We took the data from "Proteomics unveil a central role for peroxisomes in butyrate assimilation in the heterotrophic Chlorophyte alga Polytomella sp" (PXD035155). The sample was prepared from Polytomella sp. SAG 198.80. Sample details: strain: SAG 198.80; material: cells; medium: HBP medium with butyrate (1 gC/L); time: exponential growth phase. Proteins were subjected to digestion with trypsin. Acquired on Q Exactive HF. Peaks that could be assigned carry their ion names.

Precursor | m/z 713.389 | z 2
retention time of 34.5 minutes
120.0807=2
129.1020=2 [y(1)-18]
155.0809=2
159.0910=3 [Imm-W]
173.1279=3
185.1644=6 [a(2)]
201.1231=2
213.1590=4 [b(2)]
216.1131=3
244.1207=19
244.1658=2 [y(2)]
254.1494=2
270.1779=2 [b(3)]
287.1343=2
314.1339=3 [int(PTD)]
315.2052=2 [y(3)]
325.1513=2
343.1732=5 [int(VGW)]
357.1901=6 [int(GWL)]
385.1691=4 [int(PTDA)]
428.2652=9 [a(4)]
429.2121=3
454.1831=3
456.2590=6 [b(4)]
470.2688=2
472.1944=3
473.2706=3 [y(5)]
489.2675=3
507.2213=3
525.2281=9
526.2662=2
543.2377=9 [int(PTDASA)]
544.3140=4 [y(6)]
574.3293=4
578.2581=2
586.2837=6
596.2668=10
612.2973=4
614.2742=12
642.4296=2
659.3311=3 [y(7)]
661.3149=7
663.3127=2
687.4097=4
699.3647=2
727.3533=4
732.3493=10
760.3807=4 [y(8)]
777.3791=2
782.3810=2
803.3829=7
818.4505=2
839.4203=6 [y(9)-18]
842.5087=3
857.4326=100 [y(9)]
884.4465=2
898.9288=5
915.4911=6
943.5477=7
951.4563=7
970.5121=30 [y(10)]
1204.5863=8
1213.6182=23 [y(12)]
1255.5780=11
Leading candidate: LVGWLPTDASAAPK
Match probability: 0.99
Modified residues: none
Molecular formula: C66H104N16O19
Calculated monoisotopic mass: 1424.7664 Da
Bonds covered: 10 of 13
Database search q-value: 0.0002
Measured neutral mass: 1424.763 Da